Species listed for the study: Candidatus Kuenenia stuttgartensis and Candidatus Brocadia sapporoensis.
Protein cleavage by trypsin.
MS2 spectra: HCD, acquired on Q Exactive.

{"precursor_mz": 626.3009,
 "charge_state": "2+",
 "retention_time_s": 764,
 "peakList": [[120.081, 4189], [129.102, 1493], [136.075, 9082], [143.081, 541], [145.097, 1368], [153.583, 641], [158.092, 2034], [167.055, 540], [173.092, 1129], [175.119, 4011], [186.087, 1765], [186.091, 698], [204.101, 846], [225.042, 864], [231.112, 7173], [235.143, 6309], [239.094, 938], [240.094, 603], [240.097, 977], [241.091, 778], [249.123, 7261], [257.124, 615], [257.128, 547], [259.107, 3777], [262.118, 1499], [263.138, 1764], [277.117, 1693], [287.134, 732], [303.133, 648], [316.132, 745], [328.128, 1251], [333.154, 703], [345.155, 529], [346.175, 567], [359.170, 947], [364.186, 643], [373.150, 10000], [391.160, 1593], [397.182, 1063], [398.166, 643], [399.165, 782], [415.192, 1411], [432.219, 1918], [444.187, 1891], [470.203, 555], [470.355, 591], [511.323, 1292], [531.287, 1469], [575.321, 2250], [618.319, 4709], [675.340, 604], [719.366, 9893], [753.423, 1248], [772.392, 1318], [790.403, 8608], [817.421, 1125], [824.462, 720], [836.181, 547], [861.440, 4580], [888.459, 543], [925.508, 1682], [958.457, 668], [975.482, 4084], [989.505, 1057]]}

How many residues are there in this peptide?
Number of residues: 11.

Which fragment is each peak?
175.119 [y1 +R], 432.219 [y3 +QE], 531.287 [y4 +V], 618.319 [y5 +S], 719.366 [y6 +T], 790.403 [y7 +A], 861.440 [y8 +A], 975.482 [y9 +N], 277.117 [b2 +EF], 391.160 [b3 +N], 158.092 [y1-NH3], 287.134 [y2-NH3], 415.192 [y3-NH3], 772.392 [y7-H2O], 958.457 [y9-NH3], 259.107 [b2-H2O], 373.150 [b3-H2O], 444.187 [b4-H2O], 249.123 [a2], 143.081 [internal-AA], 145.097 [internal-AT-CO], 173.092 [internal-AT], 186.087 [internal-NA], 257.124 [internal-NAA], 262.118 [internal-FN], 333.154 [internal-FNA], 120.081 [imm(F)]

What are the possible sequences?
- EFNAATSVQER	high

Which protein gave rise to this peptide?
Cytochrome c family protein (KsCSTR_29640, Q1Q5N8, Kuenenia stuttgartiensis), residues 49 to 59.